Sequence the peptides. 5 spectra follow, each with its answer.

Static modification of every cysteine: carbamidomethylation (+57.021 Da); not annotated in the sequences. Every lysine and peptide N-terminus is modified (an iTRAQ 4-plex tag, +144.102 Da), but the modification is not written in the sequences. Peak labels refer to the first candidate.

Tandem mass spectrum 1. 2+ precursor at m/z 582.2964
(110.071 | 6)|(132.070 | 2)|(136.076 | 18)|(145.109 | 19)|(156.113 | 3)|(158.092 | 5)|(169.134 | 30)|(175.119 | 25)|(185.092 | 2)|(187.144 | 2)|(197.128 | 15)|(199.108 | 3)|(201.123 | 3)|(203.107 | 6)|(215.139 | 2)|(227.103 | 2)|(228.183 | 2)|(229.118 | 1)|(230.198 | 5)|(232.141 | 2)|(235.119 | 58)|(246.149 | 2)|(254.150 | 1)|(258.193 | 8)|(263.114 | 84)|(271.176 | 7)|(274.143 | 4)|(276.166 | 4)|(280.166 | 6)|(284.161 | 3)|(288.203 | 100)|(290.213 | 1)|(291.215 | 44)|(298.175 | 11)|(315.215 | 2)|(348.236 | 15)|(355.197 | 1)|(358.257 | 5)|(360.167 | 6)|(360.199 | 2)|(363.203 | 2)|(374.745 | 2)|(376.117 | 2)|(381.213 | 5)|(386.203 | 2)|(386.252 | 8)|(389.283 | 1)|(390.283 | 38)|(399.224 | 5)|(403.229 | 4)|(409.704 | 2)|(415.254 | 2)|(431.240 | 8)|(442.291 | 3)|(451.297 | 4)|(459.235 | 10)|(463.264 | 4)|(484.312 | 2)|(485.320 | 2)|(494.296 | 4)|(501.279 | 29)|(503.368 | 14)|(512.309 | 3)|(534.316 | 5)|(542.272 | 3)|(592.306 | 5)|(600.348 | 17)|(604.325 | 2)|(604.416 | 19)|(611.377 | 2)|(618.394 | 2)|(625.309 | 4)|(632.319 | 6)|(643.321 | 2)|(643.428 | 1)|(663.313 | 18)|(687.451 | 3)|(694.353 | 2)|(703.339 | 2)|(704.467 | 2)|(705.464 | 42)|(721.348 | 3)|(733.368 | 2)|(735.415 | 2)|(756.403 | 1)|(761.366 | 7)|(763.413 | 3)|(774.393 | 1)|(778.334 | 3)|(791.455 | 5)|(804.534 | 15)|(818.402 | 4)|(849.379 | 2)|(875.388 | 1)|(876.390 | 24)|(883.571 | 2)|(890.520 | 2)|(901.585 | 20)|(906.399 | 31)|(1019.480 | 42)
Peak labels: 175.119 y_1+; 288.203 y_2+; 403.229 y_3+; 663.313 y_5+; 778.334 y_6+; 849.379 y_7+; 906.399 y_8+; 258.193 b_1+; 315.215 b_2+; 386.252 b_3+; 501.279 b_4+; 632.319 b_5+; 761.366 b_6+; 876.390 b_7+; 158.092 y_1-NH3+; 271.176 y_2-NH3+; 386.203 y_3-NH3+; 230.198 a_1+; 358.257 a_3+; 604.325 a_5+; 733.368 a_6+; 376.117 internal DME; 145.109 tag ion
Proposed peptide: LGADMEDLR
Assignment confidence: 0.99
Matched intensity: 32%
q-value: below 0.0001
Measured neutral mass: 1162.578 Da

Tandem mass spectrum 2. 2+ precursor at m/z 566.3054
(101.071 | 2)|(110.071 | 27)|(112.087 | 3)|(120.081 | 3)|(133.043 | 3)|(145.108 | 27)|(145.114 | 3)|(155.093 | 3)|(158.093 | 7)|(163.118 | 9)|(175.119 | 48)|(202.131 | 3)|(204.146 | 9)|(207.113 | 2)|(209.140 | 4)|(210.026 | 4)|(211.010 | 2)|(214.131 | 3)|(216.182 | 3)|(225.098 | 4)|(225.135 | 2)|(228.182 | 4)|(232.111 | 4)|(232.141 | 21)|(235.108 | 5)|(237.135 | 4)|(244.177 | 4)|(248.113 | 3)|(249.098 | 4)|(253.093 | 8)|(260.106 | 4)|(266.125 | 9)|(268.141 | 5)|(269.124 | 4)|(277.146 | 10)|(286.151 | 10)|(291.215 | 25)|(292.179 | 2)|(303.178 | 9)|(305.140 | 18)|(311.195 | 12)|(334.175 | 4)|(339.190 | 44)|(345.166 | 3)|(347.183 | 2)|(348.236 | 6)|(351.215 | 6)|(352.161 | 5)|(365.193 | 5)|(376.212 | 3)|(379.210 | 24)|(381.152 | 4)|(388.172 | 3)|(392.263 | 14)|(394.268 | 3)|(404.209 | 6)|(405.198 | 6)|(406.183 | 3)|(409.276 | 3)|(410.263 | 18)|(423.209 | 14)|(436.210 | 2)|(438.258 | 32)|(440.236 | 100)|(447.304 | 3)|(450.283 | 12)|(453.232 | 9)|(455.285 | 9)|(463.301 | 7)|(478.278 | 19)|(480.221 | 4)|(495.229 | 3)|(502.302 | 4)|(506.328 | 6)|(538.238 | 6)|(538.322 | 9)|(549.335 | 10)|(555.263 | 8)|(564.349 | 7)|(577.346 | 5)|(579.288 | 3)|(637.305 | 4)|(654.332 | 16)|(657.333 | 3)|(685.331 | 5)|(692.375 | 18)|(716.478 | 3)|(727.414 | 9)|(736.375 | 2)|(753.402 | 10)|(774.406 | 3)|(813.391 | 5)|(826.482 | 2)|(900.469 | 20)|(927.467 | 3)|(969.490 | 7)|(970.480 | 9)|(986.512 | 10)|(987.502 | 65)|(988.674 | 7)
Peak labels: 175.119 y_1+; 303.178 y_2+; 440.236 y_3+; 555.263 y_4+; 654.332 y_5+; 753.402 y_6+; 900.469 y_7+; 232.141 b_1+; 379.210 b_2+; 478.278 b_3+; 577.346 b_4+; 692.375 b_5+; 158.093 y_1-NH3+; 286.151 y_2-NH3+; 423.209 y_3-NH3+; 538.238 y_4-NH3+; 637.305 y_5-NH3+; 736.375 y_6-NH3+; 204.146 a_1+; 351.215 a_2+; 450.283 a_3+; 225.098 internal DH-CO; 253.093 internal DH; 266.125 internal HQ; 352.161 internal VDH; 381.152 internal DHQ; 480.221 internal VDHQ; 101.071 Imm-Q; 110.071 Imm-H; 112.087 Imm-R-NH3; 120.081 Imm-F; 145.108 tag ion
Proposed peptide: SFVVDHQR
Assignment confidence: 0.99
Matched intensity: 48%
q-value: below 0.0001
Measured neutral mass: 1130.596 Da

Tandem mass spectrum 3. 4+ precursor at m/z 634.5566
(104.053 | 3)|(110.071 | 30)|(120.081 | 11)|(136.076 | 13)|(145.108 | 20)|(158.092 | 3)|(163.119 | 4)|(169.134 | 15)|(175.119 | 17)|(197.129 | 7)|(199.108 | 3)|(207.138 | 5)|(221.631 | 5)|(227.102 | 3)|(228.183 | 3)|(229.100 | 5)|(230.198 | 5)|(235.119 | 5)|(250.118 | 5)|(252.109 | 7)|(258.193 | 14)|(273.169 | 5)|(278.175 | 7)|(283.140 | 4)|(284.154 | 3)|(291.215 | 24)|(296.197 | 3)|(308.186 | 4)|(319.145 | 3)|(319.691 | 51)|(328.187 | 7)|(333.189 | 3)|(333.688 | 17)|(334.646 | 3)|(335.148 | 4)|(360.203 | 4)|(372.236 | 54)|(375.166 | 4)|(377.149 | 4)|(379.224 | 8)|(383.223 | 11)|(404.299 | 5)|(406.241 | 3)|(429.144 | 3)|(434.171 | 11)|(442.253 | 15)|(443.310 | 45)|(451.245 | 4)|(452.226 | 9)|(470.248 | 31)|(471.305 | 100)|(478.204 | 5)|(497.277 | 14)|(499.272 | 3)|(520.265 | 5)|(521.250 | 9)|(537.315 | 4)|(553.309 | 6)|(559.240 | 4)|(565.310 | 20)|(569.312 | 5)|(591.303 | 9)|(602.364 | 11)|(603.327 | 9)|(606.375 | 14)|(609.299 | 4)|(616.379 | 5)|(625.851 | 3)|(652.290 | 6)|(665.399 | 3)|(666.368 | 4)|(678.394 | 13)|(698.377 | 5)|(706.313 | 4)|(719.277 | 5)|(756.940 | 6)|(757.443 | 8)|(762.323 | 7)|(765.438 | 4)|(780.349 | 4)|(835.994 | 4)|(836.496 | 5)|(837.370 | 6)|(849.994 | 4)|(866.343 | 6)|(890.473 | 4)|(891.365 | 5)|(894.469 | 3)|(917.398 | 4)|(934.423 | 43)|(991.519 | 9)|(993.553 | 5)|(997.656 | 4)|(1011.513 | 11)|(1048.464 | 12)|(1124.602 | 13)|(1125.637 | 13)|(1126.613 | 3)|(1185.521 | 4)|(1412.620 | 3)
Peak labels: 175.119 y_1+; 521.250 y_5+; 652.290 y_6+; 780.349 y_7+; 837.370 y_8+; 934.423 y_9+; 1048.464 y_10+; 1185.521 y_11+; 706.313 y_13++; 333.189 b_2+; 470.248 b_3+; 284.154 b_4++; 666.368 b_5+; 333.688 b_5++; 765.438 b_6+; 383.223 b_6++; 993.553 b_8+; 497.277 b_8++; 158.092 y_1-NH3+; 917.398 y_9-NH3+; 442.253 a_3+; 283.140 internal PGQ; 296.197 internal PVV; 328.187 internal VID; 478.204 internal PEHN; 104.053 Imm-M; 110.071 Imm-H; 145.108 tag ion
Proposed peptide: TSHPVVIDMPEHNPGQMGGTMR
Assignment confidence: 0.99
Matched intensity: 29%
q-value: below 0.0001
Measured neutral mass: 2534.197 Da

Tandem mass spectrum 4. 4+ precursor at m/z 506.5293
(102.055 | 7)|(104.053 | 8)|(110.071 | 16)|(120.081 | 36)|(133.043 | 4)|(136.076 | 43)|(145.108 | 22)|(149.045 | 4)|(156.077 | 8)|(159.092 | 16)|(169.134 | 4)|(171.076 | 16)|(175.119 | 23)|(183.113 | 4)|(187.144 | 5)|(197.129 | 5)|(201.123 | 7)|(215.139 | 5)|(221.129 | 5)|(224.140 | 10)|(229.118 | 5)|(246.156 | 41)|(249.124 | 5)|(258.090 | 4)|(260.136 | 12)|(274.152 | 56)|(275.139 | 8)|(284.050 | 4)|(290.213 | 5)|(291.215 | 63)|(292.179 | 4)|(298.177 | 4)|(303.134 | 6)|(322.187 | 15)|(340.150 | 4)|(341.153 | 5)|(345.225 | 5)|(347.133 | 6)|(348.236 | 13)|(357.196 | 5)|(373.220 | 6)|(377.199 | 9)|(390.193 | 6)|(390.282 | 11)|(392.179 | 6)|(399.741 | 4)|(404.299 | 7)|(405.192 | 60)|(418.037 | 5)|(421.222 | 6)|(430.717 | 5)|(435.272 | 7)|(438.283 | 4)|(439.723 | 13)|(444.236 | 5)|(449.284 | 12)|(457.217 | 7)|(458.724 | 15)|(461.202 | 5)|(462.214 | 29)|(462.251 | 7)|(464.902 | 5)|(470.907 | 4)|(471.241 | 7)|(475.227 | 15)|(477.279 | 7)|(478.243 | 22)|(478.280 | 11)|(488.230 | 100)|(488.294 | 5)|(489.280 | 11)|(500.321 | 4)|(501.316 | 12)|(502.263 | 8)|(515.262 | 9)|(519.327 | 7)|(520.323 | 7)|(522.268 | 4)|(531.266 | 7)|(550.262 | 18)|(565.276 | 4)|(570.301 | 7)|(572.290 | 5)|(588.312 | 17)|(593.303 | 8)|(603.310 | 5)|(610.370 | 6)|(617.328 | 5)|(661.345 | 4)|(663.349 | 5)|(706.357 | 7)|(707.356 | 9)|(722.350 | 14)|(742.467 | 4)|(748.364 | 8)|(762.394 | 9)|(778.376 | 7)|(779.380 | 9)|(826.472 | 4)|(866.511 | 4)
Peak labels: 291.215 y_1+; 348.236 y_2+; 449.284 y_3+; 520.323 y_4+; 274.152 b_1+; 475.227 b_4+; 588.312 b_5+; 457.217 b_4-H2O+; 570.301 b_5-H2O+; 246.156 a_1+; 298.177 internal SIP; 102.055 Imm-E; 120.081 Imm-F; 145.108 tag ion
Proposed peptide: EGGSIPVTLTFQEATGK
Assignment confidence: 0.90
Matched intensity: 27%
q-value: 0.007
Measured neutral mass: 2022.088 Da

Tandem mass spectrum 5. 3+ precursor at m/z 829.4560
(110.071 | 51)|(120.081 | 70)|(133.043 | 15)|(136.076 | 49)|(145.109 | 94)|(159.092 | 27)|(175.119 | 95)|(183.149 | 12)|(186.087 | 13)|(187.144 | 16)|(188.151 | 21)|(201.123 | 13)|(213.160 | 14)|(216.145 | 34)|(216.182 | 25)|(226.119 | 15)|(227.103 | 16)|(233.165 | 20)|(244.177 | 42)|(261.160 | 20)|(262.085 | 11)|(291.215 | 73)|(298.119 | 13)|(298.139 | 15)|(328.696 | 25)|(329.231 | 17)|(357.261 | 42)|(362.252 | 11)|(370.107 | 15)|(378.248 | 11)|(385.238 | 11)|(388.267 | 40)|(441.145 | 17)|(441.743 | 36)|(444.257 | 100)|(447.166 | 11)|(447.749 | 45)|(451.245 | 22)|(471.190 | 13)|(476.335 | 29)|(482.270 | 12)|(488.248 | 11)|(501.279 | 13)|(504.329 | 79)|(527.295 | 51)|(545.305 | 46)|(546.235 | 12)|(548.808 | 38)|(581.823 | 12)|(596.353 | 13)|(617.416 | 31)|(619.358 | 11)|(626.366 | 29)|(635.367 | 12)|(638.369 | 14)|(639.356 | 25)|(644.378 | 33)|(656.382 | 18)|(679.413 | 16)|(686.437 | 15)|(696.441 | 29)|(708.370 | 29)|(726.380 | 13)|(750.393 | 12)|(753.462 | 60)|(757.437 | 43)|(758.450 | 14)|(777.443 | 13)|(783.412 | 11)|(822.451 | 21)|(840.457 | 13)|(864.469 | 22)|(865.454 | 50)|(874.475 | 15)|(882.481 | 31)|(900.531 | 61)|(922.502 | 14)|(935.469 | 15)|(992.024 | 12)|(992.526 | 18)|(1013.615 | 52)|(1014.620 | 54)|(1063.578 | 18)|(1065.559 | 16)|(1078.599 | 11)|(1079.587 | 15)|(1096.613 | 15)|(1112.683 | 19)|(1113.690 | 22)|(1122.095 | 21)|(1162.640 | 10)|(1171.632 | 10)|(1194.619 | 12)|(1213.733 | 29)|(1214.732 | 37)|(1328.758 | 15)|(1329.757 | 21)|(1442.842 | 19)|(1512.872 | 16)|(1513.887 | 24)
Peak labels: 175.119 y_1+; 656.382 y_5+; 328.696 y_5++; 882.481 y_7+; 441.743 y_7++; 1096.613 y_9+; 548.808 y_9++; 935.469 y_16++; 992.024 y_17++; 1065.559 y_18++; 1122.095 y_19++; 244.177 b_1+; 357.261 b_2+; 504.329 b_3+; 617.416 b_4+; 777.443 b_5+; 1063.578 b_8+; 1162.640 b_9+; 638.369 y_5-H2O+; 639.356 y_5-NH3+; 864.469 y_7-H2O+; 865.454 y_7-NH3+; 1078.599 y_9-H2O+; 1079.587 y_9-NH3+; 1194.619 y_10-NH3+; 216.182 a_1+; 476.335 a_3+; 447.166 internal CTAN; 482.270 internal PLRD; 708.370 internal PEPLRD; 120.081 Imm-F; 133.043 Imm-C(cam); 145.109 tag ion; 992.526 y_17++ isotope
Proposed peptide: VLFICTANVIDTIPEPLRDR
Assignment confidence: 0.99
Matched intensity: 38%
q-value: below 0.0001
Measured neutral mass: 2485.346 Da

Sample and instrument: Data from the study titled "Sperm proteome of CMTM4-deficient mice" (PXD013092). The sample under study is from Mus musculus. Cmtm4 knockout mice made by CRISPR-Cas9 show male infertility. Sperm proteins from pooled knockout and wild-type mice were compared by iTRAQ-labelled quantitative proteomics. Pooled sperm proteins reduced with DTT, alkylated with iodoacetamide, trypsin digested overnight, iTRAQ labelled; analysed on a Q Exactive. Conditions of this sample: material: sperm; itraq mix: Cmtm4 knockout and wild type. Proteins were cut into peptides with trypsin. Spectra from Q Exactive.